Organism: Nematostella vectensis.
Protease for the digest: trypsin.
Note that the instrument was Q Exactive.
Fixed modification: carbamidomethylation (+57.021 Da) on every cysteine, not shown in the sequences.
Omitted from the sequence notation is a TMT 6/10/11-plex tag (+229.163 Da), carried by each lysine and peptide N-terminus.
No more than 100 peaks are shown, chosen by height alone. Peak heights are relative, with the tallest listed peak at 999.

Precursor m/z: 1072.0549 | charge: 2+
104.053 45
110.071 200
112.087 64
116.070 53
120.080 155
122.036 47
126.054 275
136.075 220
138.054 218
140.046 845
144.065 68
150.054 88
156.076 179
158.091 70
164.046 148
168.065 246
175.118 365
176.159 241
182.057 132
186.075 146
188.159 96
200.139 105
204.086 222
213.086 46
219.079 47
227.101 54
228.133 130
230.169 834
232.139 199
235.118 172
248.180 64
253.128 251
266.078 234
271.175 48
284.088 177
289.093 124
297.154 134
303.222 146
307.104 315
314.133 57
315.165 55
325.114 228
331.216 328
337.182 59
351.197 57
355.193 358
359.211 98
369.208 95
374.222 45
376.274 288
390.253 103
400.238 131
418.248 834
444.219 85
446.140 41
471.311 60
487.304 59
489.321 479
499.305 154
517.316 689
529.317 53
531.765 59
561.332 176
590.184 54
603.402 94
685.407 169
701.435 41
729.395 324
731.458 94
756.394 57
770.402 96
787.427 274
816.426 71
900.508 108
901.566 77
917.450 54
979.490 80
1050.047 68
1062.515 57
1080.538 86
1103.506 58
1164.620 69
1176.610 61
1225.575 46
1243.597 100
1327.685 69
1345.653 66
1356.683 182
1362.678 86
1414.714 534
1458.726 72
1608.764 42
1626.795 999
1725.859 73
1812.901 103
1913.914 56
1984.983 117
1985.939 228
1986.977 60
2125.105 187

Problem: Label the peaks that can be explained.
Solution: R-NH3 immonium 112.087, Y immonium 136.075, y1-NH3 158.091, y1 175.118, int PD 213.086, int PE 227.101, cleaved tag 230.169, y2-NH3 271.175, a1 303.222, int PES 314.133, b1 331.216, a2 390.253, b2-H2O 400.238, b2 418.248, a3 489.321, b3-H2O 499.305, b3 517.316, y5 561.332, b5 729.395, y7-NH3 770.402, y7 787.427, b6 816.426, y8 900.508, b7 979.490, b8 1080.538, y10 1164.620, b9 1243.597, y11 1327.685, b10 1356.683, y12 1414.714, y14 1626.795, y15 1725.859, y16 1812.901

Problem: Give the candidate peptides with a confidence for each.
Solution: {"TSVPDSYTYLPESSVLR": "near certain"}

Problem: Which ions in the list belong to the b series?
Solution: b1, b2, b3, b5, b6, b7, b8, b9 and b10.

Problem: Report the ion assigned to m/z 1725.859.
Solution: m/z 1725.859 is labelled y15, which refers to the last 15 residues (VPDSYTYLPESSVLR), charge 1+.